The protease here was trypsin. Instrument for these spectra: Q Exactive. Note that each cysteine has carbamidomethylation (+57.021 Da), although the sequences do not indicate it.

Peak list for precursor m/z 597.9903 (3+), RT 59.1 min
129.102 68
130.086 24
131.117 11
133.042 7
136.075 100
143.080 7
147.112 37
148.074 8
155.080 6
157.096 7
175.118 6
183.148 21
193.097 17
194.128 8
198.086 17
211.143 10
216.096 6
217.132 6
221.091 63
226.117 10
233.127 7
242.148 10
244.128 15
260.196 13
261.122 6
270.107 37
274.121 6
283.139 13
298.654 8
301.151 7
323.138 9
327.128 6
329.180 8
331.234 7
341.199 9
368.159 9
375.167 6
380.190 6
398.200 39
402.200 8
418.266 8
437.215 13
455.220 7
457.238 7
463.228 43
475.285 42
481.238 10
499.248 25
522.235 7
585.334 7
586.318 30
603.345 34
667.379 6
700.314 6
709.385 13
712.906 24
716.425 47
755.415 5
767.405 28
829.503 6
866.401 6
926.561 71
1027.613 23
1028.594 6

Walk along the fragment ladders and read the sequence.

Precursor m/z 597.9903 at 3+ works out to 1790.949 Da neutral mass.

y ladder, read from the C-terminal end, beginning with water plus a proton (19.018):
y1 147.112: +128.094 = K
y2 260.196: +113.084 = L/I
y3 331.234: +71.038 = A
y4 418.266: +87.032 = S
y5 475.285: +57.019 = G
y6 603.345: +128.060 = Q
y7 716.425: +113.080 = L/I
y8 829.503: +113.078 = L/I
y9 926.561: +97.058 = P
y10 1027.613: +101.052 = T
From: last y ion; to: whole peptide (MH+); difference: 764.34 = residues not identified by this step

b series, reading in from the N-terminus, initial value a proton (1.007):
b2 221.091: +220.084 = a gap consistent with G + Y
b3 368.159: +147.068 = F
b5 522.235: +154.076 = a gap consistent with G + P
b 866.401: +344.166 = residues not identified by this step

Joining the ladders at b 522.235 and y 1027.613: 243.12 = a gap consistent with D + K, or G + W, or R + S

Putting the steps together: <gap 220.084>F<gap 154.076><gap 243.12>TPLLQGSALK. This is not a full sequence. L = Leu or Ile.

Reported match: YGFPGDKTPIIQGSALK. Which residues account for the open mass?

220.084 = YG (calculated 220.085)
154.076 = PG (calculated 154.074)
243.12 = DK (calculated 243.122)
Whole peptide: calculated 1790.957 Da, measured 1790.949.

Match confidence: 0.99
Labelled peaks: 136.075 imm(Y); 926.561 y9; 129.102 y1-H2O; 221.091 b2; 716.425 y7; 475.285 y5; 398.200 internal PGDK; 270.107 internal PGD; 147.112 y1; 603.345 y6; 586.318 y6-NH3; 499.248 internal PGDKT; 712.906 y14++; 130.086 y1-NH3; 1027.613 y10; 183.148 internal PI-CO; 193.097 a2; 198.086 internal GSA-H2O; 244.128 internal DK; 260.196 y2; 211.143 internal PI; 242.148 internal IQ; 368.159 b3; 329.180 internal GSAL; 418.266 y4; 331.234 y3; 522.235 b5; 301.151 internal GDK; 585.334 y6-H2O; 216.096 internal GSA; 155.080 internal PG; 866.401 b8; 829.503 y8